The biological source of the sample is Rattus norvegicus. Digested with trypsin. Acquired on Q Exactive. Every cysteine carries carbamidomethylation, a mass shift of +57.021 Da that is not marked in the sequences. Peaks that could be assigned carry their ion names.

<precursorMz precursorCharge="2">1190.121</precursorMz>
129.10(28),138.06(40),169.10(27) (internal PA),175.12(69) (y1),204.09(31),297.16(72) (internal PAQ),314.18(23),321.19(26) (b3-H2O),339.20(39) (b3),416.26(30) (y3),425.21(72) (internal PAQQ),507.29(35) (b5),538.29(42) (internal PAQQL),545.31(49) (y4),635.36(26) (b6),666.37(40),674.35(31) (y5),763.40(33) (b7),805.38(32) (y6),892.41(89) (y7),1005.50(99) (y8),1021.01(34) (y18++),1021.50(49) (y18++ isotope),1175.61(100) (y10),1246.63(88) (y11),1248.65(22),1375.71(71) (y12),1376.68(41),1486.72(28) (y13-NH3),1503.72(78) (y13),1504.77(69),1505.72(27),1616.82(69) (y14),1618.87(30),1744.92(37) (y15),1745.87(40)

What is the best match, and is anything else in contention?
(-17.03)-QKVPAQQLQEAGILSMEELQR (very high)

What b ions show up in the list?
b3, b5, b6 and b7.

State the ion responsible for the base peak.
The signal at m/z 1175.61 is annotated y10: the last 10 residues (GILSMEELQR), charge 1+.

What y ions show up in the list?
y1, y3, y4, y5, y6, y7, y8, y10, y11, y12, y13, y14, y15 and y18.